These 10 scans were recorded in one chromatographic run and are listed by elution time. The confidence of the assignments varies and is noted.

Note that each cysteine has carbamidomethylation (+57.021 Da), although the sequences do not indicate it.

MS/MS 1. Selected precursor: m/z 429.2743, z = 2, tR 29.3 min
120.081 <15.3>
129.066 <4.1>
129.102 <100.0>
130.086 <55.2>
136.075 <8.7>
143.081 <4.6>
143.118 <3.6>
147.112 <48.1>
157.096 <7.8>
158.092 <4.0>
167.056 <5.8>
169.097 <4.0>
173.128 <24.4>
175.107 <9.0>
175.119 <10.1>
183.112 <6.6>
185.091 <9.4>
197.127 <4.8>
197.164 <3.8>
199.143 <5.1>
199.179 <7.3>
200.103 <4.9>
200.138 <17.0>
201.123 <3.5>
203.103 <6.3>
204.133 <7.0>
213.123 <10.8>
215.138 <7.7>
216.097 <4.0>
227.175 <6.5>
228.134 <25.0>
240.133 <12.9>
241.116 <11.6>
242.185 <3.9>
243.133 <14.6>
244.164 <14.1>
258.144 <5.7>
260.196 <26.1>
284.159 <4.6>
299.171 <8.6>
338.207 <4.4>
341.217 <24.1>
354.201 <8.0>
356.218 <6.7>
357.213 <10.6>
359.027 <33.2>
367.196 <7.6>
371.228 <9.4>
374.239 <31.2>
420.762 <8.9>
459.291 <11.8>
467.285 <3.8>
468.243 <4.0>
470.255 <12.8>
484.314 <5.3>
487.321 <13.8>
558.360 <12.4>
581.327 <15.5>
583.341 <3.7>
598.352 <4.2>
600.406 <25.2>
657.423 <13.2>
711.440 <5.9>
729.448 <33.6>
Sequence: KELLNLK [90%] / KELINIK [5%]
I/L variants: identical fragment masses.
Peak assignments, assuming the first:
- 129.102: y1-H2O
- 130.086: y1-NH3
- 147.112: y1
- 199.179: internal LL-CO
- 200.138: internal LN-CO
- 215.138: internal EL-CO
- 227.175: internal LL
- 228.134: internal LN
- 240.133: b2-H2O
- 241.116: b2-NH3
- 242.185: y2-H2O
- 243.133: internal EL
- 244.164: y4^2
- 258.144: b2
- 260.196: y2
- 341.217: internal LLN
- 354.201: b3-NH3
- 356.218: b6^2
- 357.213: y3-NH3
- 371.228: b3
- 374.239: y3
- 420.762: precursor-NH3^2
- 467.285: b4-NH3
- 484.314: b4
- 487.321: y4
- 581.327: b5-NH3
- 598.352: b5
- 600.406: y5
- 711.440: b6
- 729.448: y6

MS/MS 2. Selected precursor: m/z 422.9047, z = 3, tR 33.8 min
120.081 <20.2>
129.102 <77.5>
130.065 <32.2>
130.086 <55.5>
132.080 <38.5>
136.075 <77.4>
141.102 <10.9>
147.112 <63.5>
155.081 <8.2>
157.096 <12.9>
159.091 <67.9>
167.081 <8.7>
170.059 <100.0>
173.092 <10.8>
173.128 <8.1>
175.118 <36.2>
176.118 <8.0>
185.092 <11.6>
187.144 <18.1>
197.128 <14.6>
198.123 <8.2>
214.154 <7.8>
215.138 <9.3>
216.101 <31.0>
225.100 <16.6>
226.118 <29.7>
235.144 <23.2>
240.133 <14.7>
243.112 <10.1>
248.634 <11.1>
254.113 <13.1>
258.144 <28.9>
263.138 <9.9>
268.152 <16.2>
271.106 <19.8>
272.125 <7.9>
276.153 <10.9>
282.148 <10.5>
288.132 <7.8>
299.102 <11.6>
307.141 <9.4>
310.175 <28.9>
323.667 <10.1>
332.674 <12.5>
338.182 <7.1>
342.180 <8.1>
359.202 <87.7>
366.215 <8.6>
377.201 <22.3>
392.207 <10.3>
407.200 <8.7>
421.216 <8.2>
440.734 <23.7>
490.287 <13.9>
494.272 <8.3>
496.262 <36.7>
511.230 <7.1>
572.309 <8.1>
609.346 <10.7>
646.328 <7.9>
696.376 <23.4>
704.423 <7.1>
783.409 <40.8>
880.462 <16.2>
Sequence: PQLSHTILTEK [99%]
Peak assignments:
- 129.102: y1-H2O
- 130.086: y1-NH3
- 147.112: y1
- 198.123: a2
- 226.118: b2
- 258.144: y2-H2O
- 276.153: y2
- 282.148: b5^2
- 310.175: y8^3
- 323.667: b6-H2O^2
- 332.674: b6^2
- 377.201: y3
- 490.287: y4
- 646.328: b6-H2O
- 704.423: y6

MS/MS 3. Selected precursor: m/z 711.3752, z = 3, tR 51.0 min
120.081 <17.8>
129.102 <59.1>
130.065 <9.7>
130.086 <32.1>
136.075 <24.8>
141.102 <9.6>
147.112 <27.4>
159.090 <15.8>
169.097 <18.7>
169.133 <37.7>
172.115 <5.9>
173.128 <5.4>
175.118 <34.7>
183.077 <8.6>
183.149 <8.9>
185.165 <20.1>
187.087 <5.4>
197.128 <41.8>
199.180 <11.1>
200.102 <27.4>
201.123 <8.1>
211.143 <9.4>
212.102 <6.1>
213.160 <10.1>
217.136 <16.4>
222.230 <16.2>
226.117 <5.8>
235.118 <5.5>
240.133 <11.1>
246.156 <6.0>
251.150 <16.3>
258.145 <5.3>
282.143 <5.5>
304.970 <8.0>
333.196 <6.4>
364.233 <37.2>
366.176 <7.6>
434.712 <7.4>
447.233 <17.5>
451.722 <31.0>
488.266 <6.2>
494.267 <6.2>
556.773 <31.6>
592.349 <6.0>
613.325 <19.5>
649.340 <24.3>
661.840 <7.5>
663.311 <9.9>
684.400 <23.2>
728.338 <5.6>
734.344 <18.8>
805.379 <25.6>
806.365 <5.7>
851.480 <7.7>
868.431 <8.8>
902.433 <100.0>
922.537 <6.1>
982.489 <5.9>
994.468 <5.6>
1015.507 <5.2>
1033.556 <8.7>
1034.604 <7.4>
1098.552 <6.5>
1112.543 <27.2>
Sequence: LLHLDKPSEPVPAASEGGWK isolated at M+1 [99%]
Peak assignments:
- 129.102: y1-H2O
- 130.086: y1-NH3
- 147.112: y1
- 159.090: imm(W)
- 199.180: a2
- 240.133: internal PAA
- 333.196: y2
- 364.233: b3
- 366.176: internal HLD
- 447.233: y4
- 451.722: y9^2
- 494.267: internal HLDK
- 592.349: b5
- 663.311: y6
- 734.344: y7
- 805.379: y8
- 902.433: y9
- 1033.556: b9
- 1098.552: y11

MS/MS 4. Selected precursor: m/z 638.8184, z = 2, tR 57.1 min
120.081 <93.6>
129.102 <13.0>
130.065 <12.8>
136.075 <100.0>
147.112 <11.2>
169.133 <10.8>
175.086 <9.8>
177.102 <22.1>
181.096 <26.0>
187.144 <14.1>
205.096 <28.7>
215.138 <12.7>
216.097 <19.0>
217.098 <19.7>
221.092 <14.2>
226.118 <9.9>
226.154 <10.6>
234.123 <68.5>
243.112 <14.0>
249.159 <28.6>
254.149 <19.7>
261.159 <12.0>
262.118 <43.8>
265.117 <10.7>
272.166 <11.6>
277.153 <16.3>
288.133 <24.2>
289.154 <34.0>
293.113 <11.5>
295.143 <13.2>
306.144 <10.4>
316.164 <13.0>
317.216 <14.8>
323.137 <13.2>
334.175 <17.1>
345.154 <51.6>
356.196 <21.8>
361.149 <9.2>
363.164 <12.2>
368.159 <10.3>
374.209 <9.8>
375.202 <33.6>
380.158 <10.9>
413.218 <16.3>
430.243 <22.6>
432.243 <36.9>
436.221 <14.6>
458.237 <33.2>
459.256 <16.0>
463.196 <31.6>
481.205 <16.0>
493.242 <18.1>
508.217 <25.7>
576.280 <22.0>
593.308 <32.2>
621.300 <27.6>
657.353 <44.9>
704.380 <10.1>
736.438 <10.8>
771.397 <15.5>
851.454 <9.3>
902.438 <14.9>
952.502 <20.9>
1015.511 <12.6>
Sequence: NFLMNPQN[Deamidated]GLK [99%]
Peak assignments:
- 120.081: imm(F)
- 129.102: y1-H2O
- 147.112: y1
- 234.123: a2
- 262.118: b2
- 317.216: y3
- 375.202: b3
- 432.243: y4
- 657.353: y6
- 771.397: y7
- 902.438: y8

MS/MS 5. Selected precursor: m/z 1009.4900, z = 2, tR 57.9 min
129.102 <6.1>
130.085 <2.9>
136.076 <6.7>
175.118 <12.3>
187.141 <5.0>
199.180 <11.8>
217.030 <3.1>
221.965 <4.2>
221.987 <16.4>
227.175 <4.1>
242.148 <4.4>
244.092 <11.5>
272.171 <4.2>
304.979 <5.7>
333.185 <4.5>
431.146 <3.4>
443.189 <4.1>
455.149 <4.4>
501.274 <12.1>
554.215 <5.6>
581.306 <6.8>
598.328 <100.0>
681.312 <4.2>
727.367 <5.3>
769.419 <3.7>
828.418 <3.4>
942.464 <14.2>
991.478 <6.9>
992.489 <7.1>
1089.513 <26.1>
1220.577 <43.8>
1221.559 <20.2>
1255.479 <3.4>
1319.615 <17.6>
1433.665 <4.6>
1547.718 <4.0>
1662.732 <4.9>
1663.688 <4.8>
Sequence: LLQDNNVMFNTEPPAGTR isolated at M+1 [99%]
Peak assignments:
- 175.118: y1
- 199.180: a2
- 227.175: b2
- 242.148: internal LQ
- 244.092: internal QD
- 333.185: y3
- 443.189: internal DNNV
- 501.274: y5
- 581.306: y6-NH3
- 598.328: y6
- 681.312: b6-NH3
- 727.367: y7
- 828.418: y8
- 942.464: y9
- 1089.513: y10
- 1220.577: y11
- 1319.615: y12
- 1433.665: y13
- 1547.718: y14
- 1662.732: y15

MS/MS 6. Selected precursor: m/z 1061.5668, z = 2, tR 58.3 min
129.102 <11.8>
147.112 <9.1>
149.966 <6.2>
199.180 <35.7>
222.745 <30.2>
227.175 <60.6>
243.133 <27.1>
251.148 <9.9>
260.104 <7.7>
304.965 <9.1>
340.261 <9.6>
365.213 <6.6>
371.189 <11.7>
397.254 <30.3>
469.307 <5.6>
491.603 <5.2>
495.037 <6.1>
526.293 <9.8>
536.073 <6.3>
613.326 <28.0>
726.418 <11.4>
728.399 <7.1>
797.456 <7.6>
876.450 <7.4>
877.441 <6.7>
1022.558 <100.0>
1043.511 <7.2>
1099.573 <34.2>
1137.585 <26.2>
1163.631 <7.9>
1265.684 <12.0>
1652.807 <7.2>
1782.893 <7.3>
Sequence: LILEQMQKDPQALSEHLK isolated at M+1 [99%]
Peak assignments:
- 129.102: y1-H2O
- 147.112: y1
- 199.180: a2
- 227.175: b2
- 243.133: internal LE
- 251.148: internal HL
- 260.104: internal QM
- 340.261: b3
- 371.189: internal LEQ
- 397.254: y3
- 469.307: b4
- 526.293: y4
- 613.326: y5
- 726.418: y6
- 728.399: b6
- 797.456: y7
- 1022.558: y9
- 1099.573: b9
- 1137.585: y10
- 1265.684: y11

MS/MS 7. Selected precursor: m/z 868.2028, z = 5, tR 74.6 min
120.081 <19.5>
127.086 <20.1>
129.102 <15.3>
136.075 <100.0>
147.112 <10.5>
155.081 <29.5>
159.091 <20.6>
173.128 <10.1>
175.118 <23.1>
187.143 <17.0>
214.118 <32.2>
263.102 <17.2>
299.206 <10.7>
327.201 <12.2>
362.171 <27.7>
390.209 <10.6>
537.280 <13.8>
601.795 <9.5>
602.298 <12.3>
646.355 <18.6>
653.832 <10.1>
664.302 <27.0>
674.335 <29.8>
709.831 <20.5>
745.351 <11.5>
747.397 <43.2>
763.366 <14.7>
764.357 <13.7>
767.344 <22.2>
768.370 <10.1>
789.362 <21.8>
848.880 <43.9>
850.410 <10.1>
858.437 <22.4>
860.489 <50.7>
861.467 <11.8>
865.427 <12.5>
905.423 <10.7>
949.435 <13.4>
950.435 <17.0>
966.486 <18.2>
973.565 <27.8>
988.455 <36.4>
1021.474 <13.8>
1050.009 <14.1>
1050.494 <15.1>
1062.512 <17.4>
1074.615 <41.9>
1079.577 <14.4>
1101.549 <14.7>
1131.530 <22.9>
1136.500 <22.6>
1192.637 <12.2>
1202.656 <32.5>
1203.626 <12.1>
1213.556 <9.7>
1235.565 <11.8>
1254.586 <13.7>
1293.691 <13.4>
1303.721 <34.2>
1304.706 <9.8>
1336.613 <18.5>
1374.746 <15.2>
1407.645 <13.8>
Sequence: GPVGDSHLGEIWVNSPHTASGYYTIYDSETLQADHFNTR isolated at M+2 [95%]
Peak assignments:
- 120.081: imm(F)
- 127.086: a2
- 136.075: imm(Y)
- 155.081: b2
- 159.091: imm(W)
- 175.118: y1
- 214.118: internal VN
- 390.209: y3
- 537.280: y4
- 601.795: y10^2
- 602.298: y10^2 M+1
- 674.335: y5
- 709.831: y12^2
- 745.351: b8-H2O
- 763.366: b8
- 767.344: y13^2
- 789.362: y6
- 848.880: y14^2
- 905.423: y15^2
- 949.435: b10
- 950.435: b10 M+1
- 988.455: y8
- 1021.474: b20^2
- 1050.009: b21^2
- 1062.512: b11
- 1101.549: y9
- 1131.530: b22^2
- 1254.586: b24-H2O^2
- 1336.613: y23-H2O^2

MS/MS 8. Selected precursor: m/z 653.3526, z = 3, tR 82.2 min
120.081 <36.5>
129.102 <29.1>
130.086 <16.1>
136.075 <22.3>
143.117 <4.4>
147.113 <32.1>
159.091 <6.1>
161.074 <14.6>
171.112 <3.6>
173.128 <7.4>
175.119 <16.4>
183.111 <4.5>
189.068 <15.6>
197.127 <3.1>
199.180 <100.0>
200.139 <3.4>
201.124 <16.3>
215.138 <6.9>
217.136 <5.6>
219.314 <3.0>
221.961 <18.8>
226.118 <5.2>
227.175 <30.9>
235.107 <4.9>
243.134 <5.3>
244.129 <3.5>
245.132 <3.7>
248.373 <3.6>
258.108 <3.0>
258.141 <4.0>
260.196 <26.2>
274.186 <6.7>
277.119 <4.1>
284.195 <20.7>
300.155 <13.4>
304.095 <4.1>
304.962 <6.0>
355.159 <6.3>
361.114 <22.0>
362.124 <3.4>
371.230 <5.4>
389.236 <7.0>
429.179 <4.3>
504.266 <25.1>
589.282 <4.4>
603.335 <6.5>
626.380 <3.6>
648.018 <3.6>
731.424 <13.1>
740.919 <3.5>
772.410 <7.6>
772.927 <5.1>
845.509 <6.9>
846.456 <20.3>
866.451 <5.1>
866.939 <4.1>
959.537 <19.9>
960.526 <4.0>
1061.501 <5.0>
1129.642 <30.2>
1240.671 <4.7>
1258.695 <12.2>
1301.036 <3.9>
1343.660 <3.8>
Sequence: LLGMGDIEGLIDKVN[Deamidated]ELK [99%]
Peak assignments:
- 129.102: y1-H2O
- 130.086: y1-NH3
- 143.117: internal LG-CO
- 147.113: y1
- 161.074: internal GM-CO
- 171.112: internal LG
- 189.068: internal GM
- 199.180: a2
- 215.138: internal IE-CO
- 227.175: b2
- 243.134: internal IE
- 244.129: internal DK
- 260.196: y2
- 284.195: b3
- 300.155: internal IEG
- 304.095: internal MGD
- 361.114: internal GMGD
- 371.230: y3-H2O
- 389.236: y3
- 504.266: y4
- 603.335: y5
- 731.424: y6
- 772.410: y14^2
- 846.456: y7
- 866.451: y16^2
- 959.537: y8
- 1129.642: y10
- 1240.671: y11-H2O
- 1258.695: y11

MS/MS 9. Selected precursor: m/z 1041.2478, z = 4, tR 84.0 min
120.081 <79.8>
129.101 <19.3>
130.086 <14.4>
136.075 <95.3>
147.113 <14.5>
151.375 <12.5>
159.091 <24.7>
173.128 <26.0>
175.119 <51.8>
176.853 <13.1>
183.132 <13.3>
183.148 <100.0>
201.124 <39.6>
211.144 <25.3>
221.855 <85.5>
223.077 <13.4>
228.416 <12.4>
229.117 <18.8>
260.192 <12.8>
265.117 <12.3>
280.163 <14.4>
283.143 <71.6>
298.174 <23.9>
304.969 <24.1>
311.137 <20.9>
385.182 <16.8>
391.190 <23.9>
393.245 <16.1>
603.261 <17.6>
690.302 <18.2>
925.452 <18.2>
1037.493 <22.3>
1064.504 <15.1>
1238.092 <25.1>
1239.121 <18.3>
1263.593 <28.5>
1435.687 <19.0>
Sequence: YFPISLSDLASVDYDPFMHLESLKEPEPLHSPDSER isolated at M+1 [60%] / other [40%]
Peak assignments:
- 120.081: imm(F)
- 136.075: imm(Y)
- 173.128: internal IS-CO
- 175.119: y1
- 183.148: internal PI-CO
- 201.124: internal IS
- 211.144: internal PI
- 229.117: internal DL
- 280.163: internal PIS-H2O
- 283.143: a2
- 298.174: internal PIS
- 311.137: b2
- 391.190: y3
- 690.302: y6
- 925.452: y16^2
- 1037.493: y9
- 1238.092: y21^2
- 1263.593: y11

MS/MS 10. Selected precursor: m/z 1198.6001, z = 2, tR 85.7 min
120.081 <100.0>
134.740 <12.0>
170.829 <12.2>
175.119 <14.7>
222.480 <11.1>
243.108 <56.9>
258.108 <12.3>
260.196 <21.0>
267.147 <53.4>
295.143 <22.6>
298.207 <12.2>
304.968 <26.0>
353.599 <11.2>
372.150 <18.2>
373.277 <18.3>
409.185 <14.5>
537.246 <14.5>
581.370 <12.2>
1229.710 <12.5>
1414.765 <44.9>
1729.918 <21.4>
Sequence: FFNQESDINADDLSEALLLIK isolated at M+1 [90%]
Peak assignments:
- 120.081: imm(F)
- 243.108: internal NQ
- 258.108: internal QE
- 260.196: y2
- 267.147: a2
- 295.143: b2
- 372.150: internal NQE
- 373.277: y3
- 409.185: b3
- 537.246: b4
- 1229.710: y11
- 1414.765: y13
- 1729.918: y16

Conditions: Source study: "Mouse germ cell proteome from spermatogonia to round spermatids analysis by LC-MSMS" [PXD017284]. Organism(s): Mus musculus. Conditions of this sample: material: male germ cells; fraction: fraction 3. Proteins were cut into peptides with trypsin. Fragmentation: HCD; instrument: Q Exactive HF.